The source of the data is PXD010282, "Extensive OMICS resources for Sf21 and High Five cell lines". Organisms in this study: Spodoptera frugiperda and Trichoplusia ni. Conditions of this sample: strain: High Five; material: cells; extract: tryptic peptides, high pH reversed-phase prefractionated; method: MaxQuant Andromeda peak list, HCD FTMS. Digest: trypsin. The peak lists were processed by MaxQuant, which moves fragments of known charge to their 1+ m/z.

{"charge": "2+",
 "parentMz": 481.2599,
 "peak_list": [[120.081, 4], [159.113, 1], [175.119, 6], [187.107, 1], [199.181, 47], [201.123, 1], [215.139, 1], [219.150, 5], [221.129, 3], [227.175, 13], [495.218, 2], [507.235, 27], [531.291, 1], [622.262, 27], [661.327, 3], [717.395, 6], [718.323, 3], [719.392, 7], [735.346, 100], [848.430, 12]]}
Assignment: LILDSNMR - confident, 99%
Modified residues: none; Chemical formula: C40H72N12O13S; Precursor error: -1.0 ppm; Matched intensity: 87%; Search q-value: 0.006; Observed mass: 960.505 Da; Order taken from the database: S5-M7
Fragment annotation: y1 +R = 175.119 | y4 +SNM = 507.235 | y5 +D = 622.262 | y6 +L = 735.346 | y7 +I = 848.430 | b2 +LI = 227.175 | y6-NH3 = 718.323 | a2 = 199.181